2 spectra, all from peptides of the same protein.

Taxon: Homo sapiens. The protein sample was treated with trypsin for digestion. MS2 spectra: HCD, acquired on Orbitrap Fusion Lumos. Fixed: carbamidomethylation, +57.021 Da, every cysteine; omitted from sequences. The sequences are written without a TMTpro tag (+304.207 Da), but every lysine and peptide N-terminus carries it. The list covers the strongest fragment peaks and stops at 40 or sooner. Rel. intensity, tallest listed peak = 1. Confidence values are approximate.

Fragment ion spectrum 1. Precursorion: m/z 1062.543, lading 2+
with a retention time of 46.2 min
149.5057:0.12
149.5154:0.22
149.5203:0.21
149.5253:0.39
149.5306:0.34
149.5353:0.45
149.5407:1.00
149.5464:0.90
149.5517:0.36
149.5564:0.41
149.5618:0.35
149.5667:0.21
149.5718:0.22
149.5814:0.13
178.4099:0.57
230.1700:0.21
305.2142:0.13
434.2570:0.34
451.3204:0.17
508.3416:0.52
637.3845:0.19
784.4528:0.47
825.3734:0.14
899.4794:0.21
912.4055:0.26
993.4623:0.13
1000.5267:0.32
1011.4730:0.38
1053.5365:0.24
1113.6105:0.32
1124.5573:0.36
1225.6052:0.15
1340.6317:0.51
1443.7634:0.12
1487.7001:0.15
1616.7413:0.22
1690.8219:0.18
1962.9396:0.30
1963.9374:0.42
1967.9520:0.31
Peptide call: ESCGSSVLTDFEGK [very strong]
Peak identities:
ion	m/z
intact tag	305.2142
b1	434.2570
y1	451.3204
y2	508.3416
y3	637.3845
y4	784.4528
b5	825.3734
y5	899.4794
b6	912.4055
b7-H2O	993.4623
y6	1000.5267
b7	1011.4730
prec-H2O²⁺	1053.5365
y7	1113.6105
b8	1124.5573
b9	1225.6052
b10	1340.6317
y11	1443.7634
b11	1487.7001
b12	1616.7413
y13	1690.8219

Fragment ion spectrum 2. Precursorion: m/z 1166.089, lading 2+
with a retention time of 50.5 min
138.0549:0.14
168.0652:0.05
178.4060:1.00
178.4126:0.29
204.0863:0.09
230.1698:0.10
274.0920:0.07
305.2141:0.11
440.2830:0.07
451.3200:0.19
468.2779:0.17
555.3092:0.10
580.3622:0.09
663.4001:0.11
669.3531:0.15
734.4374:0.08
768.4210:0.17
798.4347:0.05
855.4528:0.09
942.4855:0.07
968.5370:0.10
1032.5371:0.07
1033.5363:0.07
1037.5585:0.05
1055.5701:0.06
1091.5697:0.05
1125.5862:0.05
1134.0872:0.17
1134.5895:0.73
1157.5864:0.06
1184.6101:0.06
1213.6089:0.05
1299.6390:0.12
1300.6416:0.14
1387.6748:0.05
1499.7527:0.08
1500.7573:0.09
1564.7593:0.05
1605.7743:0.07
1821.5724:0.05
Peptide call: YSNVSSIEDSFAM(ox)EK [very strong]
Peak identities:
ion	m/z
intact tag	305.2141
a1	440.2830
y1	451.3200
b1	468.2779
b2	555.3092
y2	580.3622
y3-CH4SO	663.4001
b3	669.3531
y4-CH4SO	734.4374
b4	768.4210
y4	798.4347
b5	855.4528
b6	942.4855
y6-CH4SO	968.5370
y6	1032.5371
y6 M+1	1033.5363
b7-H2O	1037.5585
b7	1055.5701
prec-CH4SO²⁺	1134.0872
b8	1184.6101
b9	1299.6390
b9 M+1	1300.6416
y11-CH4SO	1499.7527
y11-CH4SO M+1	1500.7573

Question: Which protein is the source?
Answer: Zinc finger protein 185 (ZNF185, O15231).

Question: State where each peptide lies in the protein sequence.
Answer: ESCGSSVLTDFEGK (464-477), YSNVSSIEDSFAMEK (597-611).

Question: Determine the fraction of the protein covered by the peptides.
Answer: Coverage: 29 of 689 residues, 4%.